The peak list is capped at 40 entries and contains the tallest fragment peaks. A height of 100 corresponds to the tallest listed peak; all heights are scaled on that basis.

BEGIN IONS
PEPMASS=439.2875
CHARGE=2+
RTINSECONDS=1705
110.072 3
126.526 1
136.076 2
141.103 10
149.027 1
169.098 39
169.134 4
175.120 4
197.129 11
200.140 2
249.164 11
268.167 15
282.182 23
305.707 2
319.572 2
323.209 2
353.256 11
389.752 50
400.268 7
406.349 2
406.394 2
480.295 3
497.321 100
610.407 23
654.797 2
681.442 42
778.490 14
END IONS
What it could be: {"VPALPPKR": "99%"}
Mods: none
Mass error: +6.7 ppm
Cleavages seen: 6 of 7
Taxon: Homo sapiens
Stretches of unproven order: P6-K7
Annotation: 497.32 is y4 | 389.75 is y7²⁺ | 681.44 is y6 | 169.10 is internal PA | 610.41 is y5 | 282.18 is internal PAL | 268.17 is b3 | 778.49 is y7 | 249.16 is y4²⁺ | 197.13 is b2 | 141.10 is internal PA-CO | 400.27 is y3 | 175.12 is y1 | 169.13 is a2 | 480.30 is y4-NH3 | 305.71 is y5²⁺ | 323.21 is internal PPK

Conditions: In terms of species, the sample is from Homo sapiens. The peptide ions were fragmented by HCD.